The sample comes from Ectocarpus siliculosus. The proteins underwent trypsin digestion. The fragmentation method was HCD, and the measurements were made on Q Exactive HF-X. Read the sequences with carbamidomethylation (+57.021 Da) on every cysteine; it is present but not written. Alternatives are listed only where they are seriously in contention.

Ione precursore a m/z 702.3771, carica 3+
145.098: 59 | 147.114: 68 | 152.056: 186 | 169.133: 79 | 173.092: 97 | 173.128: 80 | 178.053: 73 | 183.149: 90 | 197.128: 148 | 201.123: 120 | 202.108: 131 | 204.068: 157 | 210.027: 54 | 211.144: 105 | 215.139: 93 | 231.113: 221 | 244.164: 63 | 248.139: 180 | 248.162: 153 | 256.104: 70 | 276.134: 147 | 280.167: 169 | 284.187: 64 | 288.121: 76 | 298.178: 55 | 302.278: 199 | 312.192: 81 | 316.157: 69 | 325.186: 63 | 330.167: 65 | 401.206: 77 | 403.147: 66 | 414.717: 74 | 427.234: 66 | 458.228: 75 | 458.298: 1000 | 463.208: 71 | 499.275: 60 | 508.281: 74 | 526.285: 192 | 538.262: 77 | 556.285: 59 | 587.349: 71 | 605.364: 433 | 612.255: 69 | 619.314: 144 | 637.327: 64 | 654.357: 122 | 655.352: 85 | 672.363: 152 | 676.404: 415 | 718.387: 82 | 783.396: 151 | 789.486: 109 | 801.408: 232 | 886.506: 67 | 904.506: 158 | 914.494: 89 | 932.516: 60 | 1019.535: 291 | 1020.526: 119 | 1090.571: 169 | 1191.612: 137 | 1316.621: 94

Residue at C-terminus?
Lysine, K.

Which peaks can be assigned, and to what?
147.114: y1 +K
248.162: y2 +T
458.298: y4 +PL
605.364: y5 +F
676.404: y6 +A
789.486: y7 +L
904.506: y8 +D
1019.535: y9 +D
1090.571: y10 +A
1191.612: y11 +T
276.134: b2 +QF
672.363: b6
801.408: b7 +E
914.494: b8 +L
1316.621: b12
587.349: y5-H2O
886.506: y8-H2O
556.285: b5-NH3
654.357: b6-H2O
655.352: b6-NH3
783.396: b7-H2O
248.139: a2
145.098: int TA-CO
169.133: int PV-CO
173.092: int TA
173.128: int VT-CO
183.149: int PL-CO
197.128: int PV
201.123: int VT
211.144: int PL
215.139: int LT
312.192: int PLT
330.167: int TVE
403.147: int TADD
526.285: int PVTVE

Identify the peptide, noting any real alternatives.
QFPVTVELTADDLAFPLTK (confidence 99%)